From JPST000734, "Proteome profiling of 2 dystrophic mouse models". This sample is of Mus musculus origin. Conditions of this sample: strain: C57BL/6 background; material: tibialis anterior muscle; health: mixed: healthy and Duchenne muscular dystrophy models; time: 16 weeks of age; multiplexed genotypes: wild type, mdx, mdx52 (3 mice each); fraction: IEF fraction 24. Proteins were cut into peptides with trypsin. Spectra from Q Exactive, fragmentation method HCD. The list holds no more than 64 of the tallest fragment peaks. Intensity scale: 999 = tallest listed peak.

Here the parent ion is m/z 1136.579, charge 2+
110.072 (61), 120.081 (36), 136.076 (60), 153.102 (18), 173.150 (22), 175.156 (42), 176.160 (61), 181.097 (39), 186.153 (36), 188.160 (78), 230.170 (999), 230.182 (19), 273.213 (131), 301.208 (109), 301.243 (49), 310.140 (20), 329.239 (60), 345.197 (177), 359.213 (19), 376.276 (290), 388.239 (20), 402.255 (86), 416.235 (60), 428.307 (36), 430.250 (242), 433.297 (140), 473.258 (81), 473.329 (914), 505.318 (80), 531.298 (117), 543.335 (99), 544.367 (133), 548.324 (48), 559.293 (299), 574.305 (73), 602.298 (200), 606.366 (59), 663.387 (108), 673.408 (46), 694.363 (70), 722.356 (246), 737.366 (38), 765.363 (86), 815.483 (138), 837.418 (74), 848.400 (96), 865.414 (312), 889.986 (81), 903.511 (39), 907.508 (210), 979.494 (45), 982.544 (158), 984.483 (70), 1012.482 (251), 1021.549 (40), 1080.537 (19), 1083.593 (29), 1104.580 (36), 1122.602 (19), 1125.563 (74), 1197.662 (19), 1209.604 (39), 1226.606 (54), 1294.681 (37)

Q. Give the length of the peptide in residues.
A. 15 amino acid residues.

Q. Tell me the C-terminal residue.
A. K, that is, lysine.

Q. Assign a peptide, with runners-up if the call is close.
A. (tmt)-AEEYE(me)FLTPM(ox)EEAPK(tmt) (prob. 0.85); (tmt)-AEEYE(me)FLTP(ox)MEEAPK(tmt) (prob. 0.05)
Positional isomers that this scan does not fully resolve.

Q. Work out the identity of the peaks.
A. 120.081: Imm-F; 136.076: Imm-Y; 230.170: intact tag; 273.213: a1; 301.208: b1; 376.276: y1; 402.255: a2; 430.250: b2; 473.329: y2; 531.298: a3; 544.367: y3; 559.293: b3; 673.408: y4; 694.363: a4; 722.356: b4; 837.418: a5; 865.414: b5; 982.544: y7-CH4SO; 984.483: a6; 1012.482: b6; 1083.593: y8-CH4SO; 1104.580: precursor-CH4SO++; 1125.563: b7; 1226.606: b8

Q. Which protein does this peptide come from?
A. Rho GDP-dissociation inhibitor 1 (Arhgdia, Q99PT1), residues 153 to 167.

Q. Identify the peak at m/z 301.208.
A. The ion b1 accounts for m/z 301.208: the first residue (A), charge 1+.